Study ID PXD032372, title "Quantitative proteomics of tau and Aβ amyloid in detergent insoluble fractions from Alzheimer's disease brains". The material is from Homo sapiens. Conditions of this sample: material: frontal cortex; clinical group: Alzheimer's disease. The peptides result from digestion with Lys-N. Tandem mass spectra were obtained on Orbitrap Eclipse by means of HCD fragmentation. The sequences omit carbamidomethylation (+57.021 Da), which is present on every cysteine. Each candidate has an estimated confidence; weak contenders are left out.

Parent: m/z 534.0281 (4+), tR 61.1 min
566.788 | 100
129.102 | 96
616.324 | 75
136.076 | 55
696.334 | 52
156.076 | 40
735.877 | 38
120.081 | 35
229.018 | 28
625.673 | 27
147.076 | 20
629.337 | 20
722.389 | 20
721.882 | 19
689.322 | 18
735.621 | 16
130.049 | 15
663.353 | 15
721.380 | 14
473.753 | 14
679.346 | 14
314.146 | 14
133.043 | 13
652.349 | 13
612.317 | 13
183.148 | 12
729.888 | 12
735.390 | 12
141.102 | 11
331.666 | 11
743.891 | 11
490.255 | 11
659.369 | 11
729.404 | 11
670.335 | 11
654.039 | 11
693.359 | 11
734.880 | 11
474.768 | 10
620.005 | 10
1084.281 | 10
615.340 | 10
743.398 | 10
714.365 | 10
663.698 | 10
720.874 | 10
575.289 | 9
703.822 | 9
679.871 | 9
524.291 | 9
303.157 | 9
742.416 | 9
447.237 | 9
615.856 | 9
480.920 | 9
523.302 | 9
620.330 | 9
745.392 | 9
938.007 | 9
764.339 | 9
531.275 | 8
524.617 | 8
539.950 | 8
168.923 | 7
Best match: KLCLNICVGESGDRLTRAA
Match confidence: 0.90
Runners-up: none in contention
Formula: C87H153N29O29S2
Precursor mass error: +0.1 ppm
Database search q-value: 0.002
From protein: Large ribosomal subunit protein uL5 (RPL11, P62913)
Location: 19-37
Protein's organism: Homo sapiens
Matched peaks:
* 566.79 = y11 2+
* 616.32 = y12 2+
* 696.33 = y13 2+
* 629.34 = b5
* 473.75 = y9 2+
* 133.04 = immonium C(cam)
* 612.32 = b5-NH3
* 742.42 = b6